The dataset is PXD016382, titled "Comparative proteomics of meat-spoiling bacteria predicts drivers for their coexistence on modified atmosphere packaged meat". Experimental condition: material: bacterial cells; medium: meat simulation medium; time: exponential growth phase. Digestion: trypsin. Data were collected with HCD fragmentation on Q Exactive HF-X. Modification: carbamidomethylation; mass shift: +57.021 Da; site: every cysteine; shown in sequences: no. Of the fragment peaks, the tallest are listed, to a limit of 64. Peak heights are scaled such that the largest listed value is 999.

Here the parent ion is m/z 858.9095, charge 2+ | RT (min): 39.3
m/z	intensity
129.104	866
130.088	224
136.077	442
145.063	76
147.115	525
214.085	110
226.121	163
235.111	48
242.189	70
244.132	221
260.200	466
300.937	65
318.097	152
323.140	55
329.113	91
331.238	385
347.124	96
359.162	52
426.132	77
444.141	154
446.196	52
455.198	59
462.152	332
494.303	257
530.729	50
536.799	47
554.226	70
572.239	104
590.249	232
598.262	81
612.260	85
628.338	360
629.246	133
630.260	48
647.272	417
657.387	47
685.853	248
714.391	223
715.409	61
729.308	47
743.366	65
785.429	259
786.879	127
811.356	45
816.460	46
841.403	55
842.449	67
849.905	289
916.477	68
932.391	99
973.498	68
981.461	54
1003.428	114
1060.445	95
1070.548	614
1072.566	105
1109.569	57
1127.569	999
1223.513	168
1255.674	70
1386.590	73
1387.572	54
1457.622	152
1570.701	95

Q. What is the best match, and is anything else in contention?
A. GSSDDKGPGMAGYYALK
Estimated probability: 99%

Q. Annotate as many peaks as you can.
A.
m/z 129.104: y1-H2O
m/z 130.088: y1-NH3
m/z 136.077: immonium Y
m/z 145.063: b2
m/z 147.115: y1
m/z 214.085: b3-H2O
m/z 235.111: internal YA
m/z 242.189: y2-H2O
m/z 244.132: internal DK
m/z 260.200: y2
m/z 318.097: internal SDD
m/z 329.113: b4-H2O
m/z 331.238: y3
m/z 347.124: b4
m/z 359.162: internal DDK
m/z 444.141: b5-H2O
m/z 446.196: internal SDDK
m/z 455.198: internal AGYY
m/z 462.152: b5
m/z 494.303: y4
m/z 530.729: b12++
m/z 572.239: b6-H2O
m/z 590.249: b6
m/z 612.260: b13++
m/z 628.338: y12++
m/z 647.272: b7
m/z 685.853: y13++
m/z 714.391: y6
m/z 729.308: b15++
m/z 743.366: y14++
m/z 785.429: y7
m/z 786.879: y15++
m/z 849.905: p-H2O++
m/z 916.477: y8
m/z 932.391: b10
m/z 973.498: y9
m/z 1003.428: b11
m/z 1060.445: b12
m/z 1070.548: y10
m/z 1127.569: y11
m/z 1223.513: b13
m/z 1255.674: y12
m/z 1386.590: b14
m/z 1457.622: b15
m/z 1570.701: b16

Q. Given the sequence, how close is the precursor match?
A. The error is +12.8 ppm, given a calculated m/z of 858.8985.

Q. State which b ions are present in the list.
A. b2, b4, b5, b6, b7, b10, b11, b12, b13, b14, b15 and b16.

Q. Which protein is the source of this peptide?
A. Dipeptidase PepV (pepV, A0AAW8RHH1, Carnobacterium divergens), residues 115 to 131 (shared; other genes: 2).